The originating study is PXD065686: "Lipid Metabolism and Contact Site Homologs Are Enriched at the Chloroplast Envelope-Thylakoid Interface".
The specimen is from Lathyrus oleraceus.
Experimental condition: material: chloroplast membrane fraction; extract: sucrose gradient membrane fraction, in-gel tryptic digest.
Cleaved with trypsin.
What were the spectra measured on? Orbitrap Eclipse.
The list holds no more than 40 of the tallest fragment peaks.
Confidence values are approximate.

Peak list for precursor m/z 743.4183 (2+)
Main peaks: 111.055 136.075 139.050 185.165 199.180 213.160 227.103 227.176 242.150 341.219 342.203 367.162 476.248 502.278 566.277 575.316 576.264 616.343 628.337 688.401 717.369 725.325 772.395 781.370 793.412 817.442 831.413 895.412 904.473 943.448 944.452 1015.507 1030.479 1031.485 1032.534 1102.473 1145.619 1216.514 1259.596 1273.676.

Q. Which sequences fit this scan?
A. {"VIQLQSELVGNASK": 0.99}

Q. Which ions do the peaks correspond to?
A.
185.165: a2
213.160: b2
341.219: b3
476.248: y5
575.316: y6
628.337: y12-H2O++
688.401: y7
817.442: y8
904.473: y9
1015.507: y10-NH3
1032.534: y10
1145.619: y11
1273.676: y12
Likely interfering peptide: ILDLSGNPVGDEGAK (2+, m/z 742.88): b2 227.176, b3 342.203, y6 576.264, y10 943.448, y11 1030.479